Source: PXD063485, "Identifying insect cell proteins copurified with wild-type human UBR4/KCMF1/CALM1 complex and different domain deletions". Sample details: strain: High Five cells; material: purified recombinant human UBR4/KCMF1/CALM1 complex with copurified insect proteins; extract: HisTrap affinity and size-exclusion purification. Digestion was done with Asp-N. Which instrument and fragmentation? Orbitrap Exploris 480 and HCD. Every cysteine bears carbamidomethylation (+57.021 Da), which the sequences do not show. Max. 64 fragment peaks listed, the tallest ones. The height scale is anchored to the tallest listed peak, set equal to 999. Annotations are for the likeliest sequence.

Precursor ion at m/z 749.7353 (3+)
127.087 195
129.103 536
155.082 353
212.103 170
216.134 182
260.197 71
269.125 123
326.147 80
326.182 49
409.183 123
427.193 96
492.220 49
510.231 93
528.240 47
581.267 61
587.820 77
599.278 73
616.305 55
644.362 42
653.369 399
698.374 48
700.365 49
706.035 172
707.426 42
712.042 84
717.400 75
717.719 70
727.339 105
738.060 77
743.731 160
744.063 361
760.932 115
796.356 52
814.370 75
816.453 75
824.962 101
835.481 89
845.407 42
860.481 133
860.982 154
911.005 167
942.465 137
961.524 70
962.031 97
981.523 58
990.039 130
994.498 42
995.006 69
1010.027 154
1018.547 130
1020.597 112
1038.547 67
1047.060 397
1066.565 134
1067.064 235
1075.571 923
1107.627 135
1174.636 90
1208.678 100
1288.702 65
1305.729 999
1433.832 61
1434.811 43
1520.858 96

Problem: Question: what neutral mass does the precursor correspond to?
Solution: 2246.184 Da, which is the difference m/z − 1.00728 multiplied by 3.

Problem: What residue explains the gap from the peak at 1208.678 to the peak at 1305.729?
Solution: The two peaks differ by 97.051; this matches proline (P), residue mass 97.053.

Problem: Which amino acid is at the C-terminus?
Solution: Leucine or isoleucine, i.e. L/I.

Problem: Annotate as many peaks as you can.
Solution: a2 (127.087); b2 (155.082); b3 (212.103); int. SK (216.134); y2 (260.197); b4 (269.125); b5 (326.147); b6-H2O (409.183); b6 (427.193); b7-H2O (510.231); b7 (528.240); b8-H2O (581.267); b8 (599.278); y11-H2O^2+ (644.362); y11^2+ (653.369); y20^3+ (698.374); y5 (707.426); b9 (727.339); parent-H2O^3+ (743.731); parent-NH3^3+ (744.063); y13^2+ (760.932); b10-H2O (796.356); b10 (814.370); y14-NH3^2+ (816.453); y14^2+ (824.962); y6 (835.481); y15^2+ (860.481); y15^2+ isotope (860.982); y16^2+ (911.005); b11 (942.465); y17^2+ (961.524); y17^2+ isotope (962.031); y18-NH3^2+ (981.523); y18^2+ (990.039); b20^2+ (994.498); b20^2+ isotope (995.006); y19^2+ (1018.547); y8 (1020.597); y20-NH3^2+ (1038.547); y20^2+ (1047.060); y21-H2O^2+ (1066.565); y21-NH3^2+ (1067.064); y21^2+ (1075.571); y9 (1107.627); y10 (1208.678); y11-NH3 (1288.702); y11 (1305.729); y12 (1433.832); y13 (1520.858)

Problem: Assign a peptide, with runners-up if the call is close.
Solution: PGGGGTTAQSKPTSGKQRYQKL
Probability correct: 99%